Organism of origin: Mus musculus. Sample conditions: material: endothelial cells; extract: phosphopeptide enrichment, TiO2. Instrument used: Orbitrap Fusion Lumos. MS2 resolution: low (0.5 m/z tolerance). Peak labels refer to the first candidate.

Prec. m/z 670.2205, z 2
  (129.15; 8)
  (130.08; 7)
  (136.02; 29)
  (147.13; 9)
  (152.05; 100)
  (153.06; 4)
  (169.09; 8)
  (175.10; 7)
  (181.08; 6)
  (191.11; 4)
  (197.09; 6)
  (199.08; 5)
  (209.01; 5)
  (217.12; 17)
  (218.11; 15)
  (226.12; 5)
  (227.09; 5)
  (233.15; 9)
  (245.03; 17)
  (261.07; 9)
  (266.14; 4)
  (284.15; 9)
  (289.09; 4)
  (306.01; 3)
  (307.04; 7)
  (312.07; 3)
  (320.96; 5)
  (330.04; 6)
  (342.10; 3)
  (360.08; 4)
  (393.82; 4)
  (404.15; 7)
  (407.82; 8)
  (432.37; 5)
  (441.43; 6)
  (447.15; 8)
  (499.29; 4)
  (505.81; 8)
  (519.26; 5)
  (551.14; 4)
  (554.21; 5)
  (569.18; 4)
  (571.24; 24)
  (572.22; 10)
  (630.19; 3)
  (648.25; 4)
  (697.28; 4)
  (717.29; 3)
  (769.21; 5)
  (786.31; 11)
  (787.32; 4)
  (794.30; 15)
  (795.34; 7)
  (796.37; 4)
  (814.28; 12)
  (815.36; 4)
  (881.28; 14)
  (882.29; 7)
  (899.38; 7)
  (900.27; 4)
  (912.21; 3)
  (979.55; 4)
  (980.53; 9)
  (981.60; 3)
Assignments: 147.13 [y1 +K]; 404.15 [y4 +GEA]; 519.26 [y5 +D]; 648.25 [y6 +E]; 245.03 [b2 +DE]; 129.15 [y1-H2O]; 630.19 [y6-H2O]; 717.29 [y7-H3PO4]; 217.12 [a2]
Suggested sequence: DELS(ph)S(ph)EDGEAK (99%)
PTMs: phosphorylation on S4 and phosphorylation on S5; Molecular formula: C46H76N12O30P2; Precursor mass error: -0.1 ppm; Backbone bonds with an ion: 5 of 10; From protein: Ribosome quality control complex subunit NEMF (Nemf, Q8CCP0); Position in protein: 734-744; Taxon: Mus musculus; Residues whose order the peaks leave open: D1-E2, L3-S5, G8-A10